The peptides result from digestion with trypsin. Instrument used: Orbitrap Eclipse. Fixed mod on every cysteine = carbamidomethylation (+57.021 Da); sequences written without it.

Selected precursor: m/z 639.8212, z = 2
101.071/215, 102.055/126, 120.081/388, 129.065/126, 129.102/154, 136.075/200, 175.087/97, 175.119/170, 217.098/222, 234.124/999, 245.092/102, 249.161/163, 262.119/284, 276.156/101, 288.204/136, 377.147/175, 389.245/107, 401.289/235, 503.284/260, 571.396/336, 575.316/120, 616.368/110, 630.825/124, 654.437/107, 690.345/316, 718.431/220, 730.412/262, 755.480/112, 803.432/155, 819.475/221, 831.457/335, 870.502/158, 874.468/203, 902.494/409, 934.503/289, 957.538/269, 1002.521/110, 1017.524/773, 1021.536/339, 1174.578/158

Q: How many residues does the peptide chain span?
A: It contains 11 residues.

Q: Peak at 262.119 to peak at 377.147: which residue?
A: Taking the difference yields 115.028, in agreement with aspartate (D), residue mass 115.027.

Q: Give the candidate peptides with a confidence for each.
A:
- NFDATNINIEK	0.99

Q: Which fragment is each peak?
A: {"a2": 234.12, "y9": 1017.52, "y8": 902.49, "F immonium": 120.08, "y7": 831.46, "b2": 262.12, "y6": 730.41, "y4": 503.28, "b3": 377.15, "y1-H2O": 129.10, "E immonium": 102.06, "y5": 616.37, "b2-NH3": 245.09, "y2": 276.16}
Likely interfering peptide: GAESDTM[+15.9949]GLLLR (2+, m/z 639.82): b2 129.07, y1 175.12, y2 288.20, y3 401.29, y5 571.40, y6 718.43, y7 819.48, y8 934.50, y9 1021.54